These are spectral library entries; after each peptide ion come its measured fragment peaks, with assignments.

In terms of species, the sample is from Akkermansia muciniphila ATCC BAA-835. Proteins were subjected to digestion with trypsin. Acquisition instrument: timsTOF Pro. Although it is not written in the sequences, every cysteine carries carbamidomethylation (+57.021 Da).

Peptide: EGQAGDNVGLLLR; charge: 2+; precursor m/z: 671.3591
242.155(7); 280.148(5);
287.133(4) [a3]; 288.203(16) [y2];
297.110(17); 297.119(33) [b3-H2O];
300.199(4); 315.128(26) [b3];
315.140(5); 368.162(5);
386.166(12) [b4]; 401.285(25) [y3];
425.179(4) [b5-H2O]; 511.213(4);
511.322(4); 514.371(6) [y4];
514.798(5); 522.796(6);
540.207(6) [b6-H2O]; 571.390(100) [y5];
578.327(20) [y11^2]; 581.378(6);
585.310(12); 598.322(5) [y12-NH3^2];
607.331(5); 610.230(4);
625.250(4); 635.285(5);
637.211(5); 649.342(4);
654.234(12); 662.348(38) [precursor-H2O^2];
662.801(5); 662.825(4);
673.350(6); 700.365(4);
745.399(5); 753.304(10);
771.323(13) [b8]; 784.501(17) [y7];
810.337(6) [b9-H2O]; 815.445(5);
816.429(5); 831.399(8);
882.491(5); 885.358(5);
899.534(8) [y8]; 900.527(12);
915.511(11); 929.459(7);
956.511(10); 956.548(46) [y9];
966.528(4); 1027.582(30) [y10];
1028.614(4); 1042.572(4);
1043.564(5); 1137.627(18) [y11-H2O];
1156.646(24); 1287.658(8);
1305.684(8); 1323.699(62);
1341.644(44); 1341.707(79) [precursor]
Match probability: 99%